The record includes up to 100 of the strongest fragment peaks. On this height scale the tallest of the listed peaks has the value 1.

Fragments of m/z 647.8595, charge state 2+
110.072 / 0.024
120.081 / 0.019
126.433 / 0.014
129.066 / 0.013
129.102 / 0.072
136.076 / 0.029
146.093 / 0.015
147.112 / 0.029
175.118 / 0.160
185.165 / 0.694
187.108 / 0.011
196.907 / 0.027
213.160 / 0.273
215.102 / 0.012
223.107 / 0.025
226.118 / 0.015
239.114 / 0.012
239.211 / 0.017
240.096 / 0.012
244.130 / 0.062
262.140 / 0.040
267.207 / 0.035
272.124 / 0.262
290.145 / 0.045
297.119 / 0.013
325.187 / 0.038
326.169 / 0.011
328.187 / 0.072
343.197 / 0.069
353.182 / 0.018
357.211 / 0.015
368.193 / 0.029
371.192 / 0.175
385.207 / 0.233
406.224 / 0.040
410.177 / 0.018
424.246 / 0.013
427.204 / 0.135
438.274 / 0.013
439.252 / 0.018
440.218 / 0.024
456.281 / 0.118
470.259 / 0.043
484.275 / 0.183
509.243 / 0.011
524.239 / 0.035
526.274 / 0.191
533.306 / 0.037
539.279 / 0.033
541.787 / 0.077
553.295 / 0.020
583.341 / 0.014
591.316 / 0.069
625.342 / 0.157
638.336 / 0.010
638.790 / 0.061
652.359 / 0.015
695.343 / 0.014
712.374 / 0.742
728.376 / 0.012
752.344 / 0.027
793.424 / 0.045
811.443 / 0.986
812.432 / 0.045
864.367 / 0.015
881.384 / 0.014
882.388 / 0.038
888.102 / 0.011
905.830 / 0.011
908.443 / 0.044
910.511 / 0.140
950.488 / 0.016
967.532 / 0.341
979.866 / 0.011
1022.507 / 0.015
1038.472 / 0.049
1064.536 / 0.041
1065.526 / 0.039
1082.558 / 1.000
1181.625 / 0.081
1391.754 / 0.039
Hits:
* IVDGVVSVVHDR	0.99
Modifications: none
Precursor error: +0.3 ppm
Explained intensity: 84%
Cleavages seen: 11 of 11
What each peak is: 110.072: imm. H, 175.118: y1, 185.165: a2, 187.108: int VS, 213.160: b2, 215.102: int VD, 272.124: int VDG, 290.145: y2, 328.187: b3, 343.197: int GVVS, 357.211: a4, 371.192: int VDGV, 385.207: b4, 406.224: y7²⁺, 410.177: y3-NH3, 427.204: y3, 456.281: a5, 484.275: b5, 509.243: y4-NH3, 526.274: y4, 541.787: y10²⁺, 583.341: b6, 591.316: y11²⁺, 625.342: y5, 652.359: b7-H2O, 695.343: y6-NH3, 712.374: y6, 793.424: y7-H2O, 811.443: y7, 910.511: y8, 967.532: y9, 1064.536: y10-H2O, 1065.526: y10-NH3, 1082.558: y10, 1181.625: y11

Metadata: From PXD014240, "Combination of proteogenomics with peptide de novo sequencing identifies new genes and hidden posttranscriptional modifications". The sample was obtained from Sordaria macrospora. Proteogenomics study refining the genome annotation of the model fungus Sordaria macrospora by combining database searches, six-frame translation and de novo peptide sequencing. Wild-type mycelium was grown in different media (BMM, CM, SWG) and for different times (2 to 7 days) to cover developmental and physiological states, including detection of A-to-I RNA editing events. Conditions of this sample: strain: R19027 (wild type); genotype: wild type; genome: PRJNA391581; material: mycelium; time: 7 days; medium: BMM liquid medium; method: trypsin digestion, pH 8. Digest: trypsin.